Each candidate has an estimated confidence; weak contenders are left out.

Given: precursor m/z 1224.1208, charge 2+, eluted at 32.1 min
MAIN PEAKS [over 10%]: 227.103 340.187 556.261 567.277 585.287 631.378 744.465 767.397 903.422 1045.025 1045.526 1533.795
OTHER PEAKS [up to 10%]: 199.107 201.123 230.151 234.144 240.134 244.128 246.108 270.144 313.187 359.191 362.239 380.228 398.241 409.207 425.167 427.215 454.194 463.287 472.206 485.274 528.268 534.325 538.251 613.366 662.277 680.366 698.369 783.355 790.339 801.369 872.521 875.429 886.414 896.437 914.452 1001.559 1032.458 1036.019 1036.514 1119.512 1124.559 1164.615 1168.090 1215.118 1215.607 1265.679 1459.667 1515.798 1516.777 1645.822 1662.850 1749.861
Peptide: ISGTPELSEPGNTYEQIPATKSK
How sure: secure, 99%
Modifications: none
Formula: C106H171N27O39
Intensity explained: 84%
Cleavages seen: 16 of 22
Measured neutral mass: 2446.227 Da
Order not fixed by the main ion series: I1-S2, G3-T4, P5-E6, P10-N12, S22-K23
Peaks accounted for: [(199.11, "internal TP"), (201.12, "b2"), (227.10, "internal PE"), (230.15, "a3"), (234.14, "y2"), (240.13, "b3-H2O"), (246.11, "internal SGT"), (270.14, "internal PAT"), (340.19, "internal PEL"), (359.19, "b4"), (362.24, "y3"), (398.24, "internal PATK"), (427.22, "internal PELS"), (463.29, "y4"), (485.27, "internal PATKS"), (534.33, "y5"), (556.26, "internal PELSE"), (567.28, "b6-H2O"), (585.29, "b6"), (613.37, "y6-H2O"), (631.38, "y6"), (662.28, "internal PGNTYE"), (680.37, "b7-H2O"), (698.37, "b7"), (744.47, "y7"), (767.40, "y14²⁺"), (872.52, "y8"), (875.43, "y16²⁺"), (896.44, "b9-H2O"), (914.45, "b9"), (1001.56, "y9"), (1036.02, "y19-H2O²⁺"), (1036.51, "y19-NH3²⁺"), (1045.03, "y19²⁺"), (1045.53, "y19²⁺ iso1"), (1164.62, "y10"), (1215.12, "prec-H2O²⁺"), (1215.61, "prec-NH3²⁺"), (1265.68, "y11"), (1516.78, "y14-NH3"), (1533.80, "y14"), (1645.82, "y15-NH3"), (1662.85, "y15"), (1749.86, "y16")]

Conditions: Recorded for this sample: run type: standard. Fragmented using HCD. The sample consists of synthetic peptides.